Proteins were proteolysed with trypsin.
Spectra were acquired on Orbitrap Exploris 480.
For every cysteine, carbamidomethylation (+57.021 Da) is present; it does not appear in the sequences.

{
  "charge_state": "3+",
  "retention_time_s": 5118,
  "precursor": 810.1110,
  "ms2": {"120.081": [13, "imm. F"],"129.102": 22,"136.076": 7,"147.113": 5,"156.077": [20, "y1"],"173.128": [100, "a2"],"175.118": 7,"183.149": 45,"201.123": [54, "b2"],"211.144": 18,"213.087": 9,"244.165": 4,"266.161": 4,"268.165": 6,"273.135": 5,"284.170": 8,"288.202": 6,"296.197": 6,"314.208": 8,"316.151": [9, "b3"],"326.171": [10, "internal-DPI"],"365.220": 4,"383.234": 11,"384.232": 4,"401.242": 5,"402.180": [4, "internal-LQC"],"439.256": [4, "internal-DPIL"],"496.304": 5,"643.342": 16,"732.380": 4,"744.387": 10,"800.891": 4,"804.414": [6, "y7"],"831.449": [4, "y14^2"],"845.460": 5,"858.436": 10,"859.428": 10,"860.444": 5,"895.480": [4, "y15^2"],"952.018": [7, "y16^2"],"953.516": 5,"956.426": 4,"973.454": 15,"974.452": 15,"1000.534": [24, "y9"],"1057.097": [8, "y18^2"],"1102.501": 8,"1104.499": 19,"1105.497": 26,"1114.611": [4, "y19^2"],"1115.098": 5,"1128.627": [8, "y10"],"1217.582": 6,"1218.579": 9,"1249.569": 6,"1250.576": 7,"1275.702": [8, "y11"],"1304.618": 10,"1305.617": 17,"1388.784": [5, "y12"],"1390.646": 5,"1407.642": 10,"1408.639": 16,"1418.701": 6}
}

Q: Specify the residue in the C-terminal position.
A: Histidine, i.e. H.

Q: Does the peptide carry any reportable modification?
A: Negative.

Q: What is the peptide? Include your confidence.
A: {"TVDPILQCLLFKPVNGHINIH": "very high"}

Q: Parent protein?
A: Beta sliding clamp (Ferpe_1608, H9UDS4), residues 26 to 46.

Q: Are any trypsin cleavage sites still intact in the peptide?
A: Missed sites: 0.

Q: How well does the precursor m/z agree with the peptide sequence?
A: Referenced to the computed m/z of 810.1105, the error is +0.6 ppm.

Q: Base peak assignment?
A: At m/z 173.128: a2, corresponding to the first 2 residues (TV), charge 1+, minus CO.